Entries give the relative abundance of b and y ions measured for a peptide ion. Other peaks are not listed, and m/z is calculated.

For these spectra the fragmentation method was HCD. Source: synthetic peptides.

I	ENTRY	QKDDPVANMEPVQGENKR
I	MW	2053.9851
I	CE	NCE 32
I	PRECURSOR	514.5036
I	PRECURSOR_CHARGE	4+
Peak m/z|Height|annotation
175.119|13|y1
209.132|1|y3^2
244.111|2|b4^2
257.161|1|b2
292.637|10|b5^2
303.214|2|y2
309.838|2|y8^3
342.172|5|b6^2
366.193|5|y6^2
377.690|3|b7^2
415.728|5|y7^2
417.257|6|y3
434.712|3|b8^2
458.226|4|y12^3
464.254|100|y8^2
487.215|10|b4
528.775|15|y9^2
546.299|2|y4
584.267|14|b5
594.296|20|y10^2
603.321|24|y5
651.317|22|y11^2
683.336|8|b6
686.836|38|y12^2
731.379|27|y6
736.370|5|y13^2
754.373|4|b7
784.896|2|y14^2
830.448|7|y7
868.416|3|b8
927.501|59|y8
1056.543|7|y9
1187.584|2|y10

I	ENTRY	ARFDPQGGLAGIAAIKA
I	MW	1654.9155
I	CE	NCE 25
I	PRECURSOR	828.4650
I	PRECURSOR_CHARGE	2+
Peak m/z|Height|annotation
218.150|60|y2
490.241|100|b4
592.315|40|b12^2
627.833|60|b13^2
663.352|80|b14^2
719.894|20|b15^2
1166.689|40|y13
1325.696|40|b14
1438.780|40|b15

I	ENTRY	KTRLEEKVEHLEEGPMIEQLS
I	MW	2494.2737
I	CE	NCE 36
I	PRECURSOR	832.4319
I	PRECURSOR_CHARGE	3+
Peak m/z|Height|annotation
106.050|11|y1
110.071|25|immonium H
219.134|21|y2
347.193|3|y3
386.251|3|b3
443.261|2|b7^2
557.317|2|b9^2
625.846|11|b10^2
628.378|11|b5
682.388|22|b11^2
746.910|17|b12^2
757.420|12|b6
811.431|22|b13^2
817.412|3|y7
839.942|60|b14^2
885.515|5|b7
888.468|22|b15^2
953.988|100|b16^2
984.584|5|b8
1010.530|31|b17^2
1075.052|32|b18^2
1113.626|5|b9
1139.081|16|b19^2
1250.685|3|b10

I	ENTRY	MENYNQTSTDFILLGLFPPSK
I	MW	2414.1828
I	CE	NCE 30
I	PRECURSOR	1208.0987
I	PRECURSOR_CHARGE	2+
Peak m/z|Height|annotation
261.090|10|b2
331.198|13|y3
375.133|20|b3
428.250|100|y4
538.197|5|b4
575.319|18|y5
652.240|6|b5
688.403|2|y6
745.424|19|y7
780.298|2|b6
858.508|7|y8
971.592|12|y9
1084.677|6|y10
1231.745|2|y11
1346.772|4|y12
1447.820|5|y13
1534.852|7|y14
1635.899|7|y15

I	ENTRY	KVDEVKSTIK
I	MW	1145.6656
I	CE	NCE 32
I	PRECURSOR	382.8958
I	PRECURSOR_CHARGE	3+
Peak m/z|Height|annotation
147.113|94|y1
228.171|15|b2
260.197|36|y2
288.689|6|y5^2
338.224|18|y6^2
343.198|12|b3
361.245|18|y3
444.245|18|b8^2
448.277|100|y4
460.258|27|y8^2
472.240|21|b4
500.787|6|b9^2
509.793|18|y9^2
571.309|21|b5
576.372|64|y5
675.440|21|y6
699.404|6|b6
804.483|9|y7
919.509|24|y8

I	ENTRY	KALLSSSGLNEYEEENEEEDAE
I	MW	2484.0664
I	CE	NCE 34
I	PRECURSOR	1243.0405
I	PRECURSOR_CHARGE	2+
Peak m/z|Height|annotation
148.060|79|y1
200.139|20|b2
219.098|68|y2
313.223|56|b3
334.124|25|y3
426.307|100|b4
463.167|26|y4
513.340|41|b5
550.801|16|b11^2
592.210|12|y5
600.372|31|b6
687.404|31|b7
696.854|8|b13^2
744.425|33|b8
761.375|7|b14^2
825.896|5|b15^2
835.295|6|y7
857.509|85|b9
947.439|20|b17^2
971.552|41|b10
1100.595|63|b11
1263.658|38|b12
1392.701|24|b13
1521.743|9|b14

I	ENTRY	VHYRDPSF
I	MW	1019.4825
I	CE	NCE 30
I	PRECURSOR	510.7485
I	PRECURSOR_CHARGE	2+
Peak m/z|Height|annotation
166.086|23|y1
237.135|49|b2
253.118|3|y2
336.167|6|b5^2
350.171|12|y3
384.693|6|b6^2
400.198|4|b3
428.209|13|b7^2
461.214|100|y7^2
621.299|10|y5
671.326|12|b5
784.362|88|y6
855.411|5|b7
921.421|6|y7

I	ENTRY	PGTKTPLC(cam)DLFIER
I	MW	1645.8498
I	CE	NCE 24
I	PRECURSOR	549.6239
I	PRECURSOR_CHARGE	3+
Peak m/z|Height|annotation
155.081|7|b2
175.119|10|y1
256.129|5|b3
282.661|8|y4^2
291.666|6|b6^2
304.162|10|y2
339.203|13|y5^2
348.208|20|b7^2
384.224|3|b4
417.246|39|y3
428.223|20|b8^2
476.731|26|y7^2
485.272|7|b5
485.737|57|b9^2
533.273|25|y8^2
542.279|36|b10^2
564.314|100|y4
581.800|13|y9^2
615.813|9|b11^2
632.324|11|y10^2
677.398|38|y5
695.409|13|b7
736.876|2|b13^2
746.895|25|y12^2
775.406|65|y13^2
792.425|58|y6
855.439|3|b8
952.456|45|y7
970.466|14|b9
1065.540|5|y8
1083.550|9|b10
1162.593|13|y9

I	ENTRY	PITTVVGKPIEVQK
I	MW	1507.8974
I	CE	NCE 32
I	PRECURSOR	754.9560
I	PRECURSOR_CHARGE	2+
Peak m/z|Height|annotation
147.113|23|y1
211.144|68|b2
275.171|25|y2
312.192|65|b3
374.240|25|y3
413.239|47|b4
449.771|1|y8^2
499.306|6|y9^2
503.282|15|y4
512.308|41|b5
548.840|8|y10^2
599.364|10|y11^2
611.376|27|b6
616.366|2|y5
617.874|4|b12^2
649.888|63|y12^2
668.398|3|b7
681.903|3|b13^2
706.430|11|y13^2
713.419|92|y6
796.493|11|b8
841.514|16|y7
893.545|1|b9
898.536|94|y8
997.604|100|y9
1006.630|3|b10
1096.672|26|y10
1135.672|9|b11
1197.720|27|y11
1234.741|11|b12
1298.768|43|y12
1362.799|4|b13
1411.852|2|y13

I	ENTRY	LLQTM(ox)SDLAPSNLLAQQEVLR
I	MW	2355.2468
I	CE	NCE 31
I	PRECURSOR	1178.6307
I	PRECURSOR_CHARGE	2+
Peak m/z|Height|annotation
175.119|8|y1
227.175|5|b2
288.203|6|y2
355.234|7|b3
387.271|6|y3
456.282|5|b4
516.314|5|y4
603.317|3|b5
644.373|9|y5
684.386|1|y12^2
690.349|1|b6
772.431|11|y6
805.376|7|b7
843.468|20|y7
918.460|3|b8
956.552|10|y8
989.497|5|b9
1069.636|5|y9
1183.679|3|y10
1270.711|3|y11
1367.764|100|y12
1438.801|26|y13
1551.885|9|y14
1666.912|4|y15
1753.944|7|y16

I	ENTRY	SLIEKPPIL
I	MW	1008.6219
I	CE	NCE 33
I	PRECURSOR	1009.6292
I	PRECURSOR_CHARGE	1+
Peak m/z|Height|annotation
201.123|14|b2
245.186|2|y2
314.207|13|b3
342.239|12|y3
439.292|100|y4
443.250|6|b4
567.386|5|y5
668.398|8|b6
878.535|1|b8

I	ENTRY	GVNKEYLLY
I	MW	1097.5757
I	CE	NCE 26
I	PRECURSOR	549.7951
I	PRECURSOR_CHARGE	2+
Peak m/z|Height|annotation
136.074|21|immonium Y
157.097|6|b2
182.081|81|y1
271.140|2|b3
295.165|30|y2
399.235|3|b4
402.716|5|b7^2
459.258|3|b8^2
528.278|5|b5
691.341|22|b6
804.425|100|b7
828.450|3|y6
917.509|62|b8
942.493|19|y7